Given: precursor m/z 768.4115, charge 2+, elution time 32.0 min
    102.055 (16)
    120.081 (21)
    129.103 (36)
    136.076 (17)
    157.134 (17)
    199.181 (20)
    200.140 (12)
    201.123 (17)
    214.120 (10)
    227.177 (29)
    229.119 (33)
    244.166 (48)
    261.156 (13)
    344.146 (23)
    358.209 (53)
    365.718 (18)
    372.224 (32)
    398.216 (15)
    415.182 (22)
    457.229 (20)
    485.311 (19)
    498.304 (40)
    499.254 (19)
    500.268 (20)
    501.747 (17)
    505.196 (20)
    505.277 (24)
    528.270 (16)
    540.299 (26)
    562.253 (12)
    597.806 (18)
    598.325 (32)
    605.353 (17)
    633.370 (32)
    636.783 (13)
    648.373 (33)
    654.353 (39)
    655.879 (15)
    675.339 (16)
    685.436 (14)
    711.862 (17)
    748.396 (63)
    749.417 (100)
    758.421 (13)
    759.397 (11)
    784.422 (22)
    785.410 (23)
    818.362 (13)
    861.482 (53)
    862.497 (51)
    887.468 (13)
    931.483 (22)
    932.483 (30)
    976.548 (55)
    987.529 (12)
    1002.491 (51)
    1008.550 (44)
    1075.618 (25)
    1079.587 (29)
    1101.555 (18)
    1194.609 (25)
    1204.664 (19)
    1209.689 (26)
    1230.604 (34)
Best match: LDLDAFIDKTQTR, confident, 99%
Elemental formula: C67H110N18O23
Calculated mass: 1534.7991 Da
Bonds covered: 9 of 12
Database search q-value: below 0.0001
Protein's organism: Methanococcus maripaludis
Observed mass: 1534.808 Da
Assigned peaks: 505.277 is y4; 633.370 is y5; 748.396 is y6; 861.482 is y7; 1008.550 is y8; 1079.587 is y9; 540.299 is y9++; 1194.609 is y10; 597.806 is y10++; 654.353 is y11++; 711.862 is y12++; 229.119 is b2; 457.229 is b4; 528.270 is b5; 675.339 is b6; 201.123 is a2; 759.397 is precursor-H2O++; 344.146 is int DLD; 358.209 is int KTQ; 415.182 is int DLDA; 120.081 is immonium F
Probable second peptide in the scan: ALKANPYEDVEVNITYIGAPK, charge 3, m/z 769.08; its peaks: 244.166 is y2; 372.224 is y4; 485.311 is y5; 498.304 is b5; 648.373 is y6; 749.417 is y7; 758.421 is b7; 887.468 is b8; 976.548 is y9; 1002.491 is b9; 1075.618 is y10; 1101.555 is b10; 1204.664 is y11; 1230.604 is b11

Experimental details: The study's record names Nitratidesulfovibrio vulgaris str. Hildenborough and Methanococcus maripaludis S2. Sample conditions: treatment: monoculture; material: whole cells; medium: CCMA medium, anaerobic, 37 °C; time: stationary phase. The proteins were cleaved with trypsin. MS instrument: Orbitrap Exploris 480 | fragmentation: HCD.